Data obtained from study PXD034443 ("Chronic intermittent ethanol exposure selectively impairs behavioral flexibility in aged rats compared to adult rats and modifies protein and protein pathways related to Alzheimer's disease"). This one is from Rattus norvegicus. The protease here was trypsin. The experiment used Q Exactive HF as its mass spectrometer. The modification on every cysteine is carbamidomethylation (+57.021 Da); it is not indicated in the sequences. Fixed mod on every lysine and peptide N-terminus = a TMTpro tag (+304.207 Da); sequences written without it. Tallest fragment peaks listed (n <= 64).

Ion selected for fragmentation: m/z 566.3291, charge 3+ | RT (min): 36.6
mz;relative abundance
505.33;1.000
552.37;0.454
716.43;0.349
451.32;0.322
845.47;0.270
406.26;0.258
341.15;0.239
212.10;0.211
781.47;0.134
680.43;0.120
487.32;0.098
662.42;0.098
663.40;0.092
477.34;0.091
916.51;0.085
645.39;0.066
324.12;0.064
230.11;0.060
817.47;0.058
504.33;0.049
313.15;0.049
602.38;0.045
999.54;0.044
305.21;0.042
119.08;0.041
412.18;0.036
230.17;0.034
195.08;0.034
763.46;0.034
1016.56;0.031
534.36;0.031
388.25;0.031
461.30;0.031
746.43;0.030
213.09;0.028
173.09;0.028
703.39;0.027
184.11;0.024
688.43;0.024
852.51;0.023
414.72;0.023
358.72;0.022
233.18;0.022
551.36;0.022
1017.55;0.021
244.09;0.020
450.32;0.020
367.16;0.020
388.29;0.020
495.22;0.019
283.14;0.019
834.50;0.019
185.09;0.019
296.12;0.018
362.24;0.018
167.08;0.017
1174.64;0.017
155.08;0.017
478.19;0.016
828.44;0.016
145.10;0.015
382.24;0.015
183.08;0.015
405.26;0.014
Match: TVPNEATQTK 99%
Share of listed intensity explained: 84%; Bond coverage: 9 of 9; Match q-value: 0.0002; Stretches of unproven order: none
Annotation: {"145.10": "AT-CO internal", "155.08": "AT-H2O internal", "173.09": "AT internal", "184.11": "PN-CO internal", "212.10": "PN internal", "230.11": "TQ internal", "244.09": "NE internal", "305.21": "cleaved tag", "341.15": "PNE internal", "382.24": "y4-H2O++", "406.26": "b1", "412.18": "PNEA internal", "451.32": "y1", "477.34": "a2", "487.32": "b2-H2O", "505.33": "b2", "534.36": "y2-H2O", "552.37": "y2", "602.38": "b3", "662.42": "y3-H2O", "663.40": "y3-NH3", "680.43": "y3", "688.43": "a4", "716.43": "b4", "763.46": "y4-H2O", "781.47": "y4", "817.47": "a5", "828.44": "b5-NH3", "834.50": "y5-H2O", "845.47": "b5", "852.51": "y5", "916.51": "b6", "999.54": "b7-H2O", "1017.55": "b7", "1174.64": "y8-H2O"}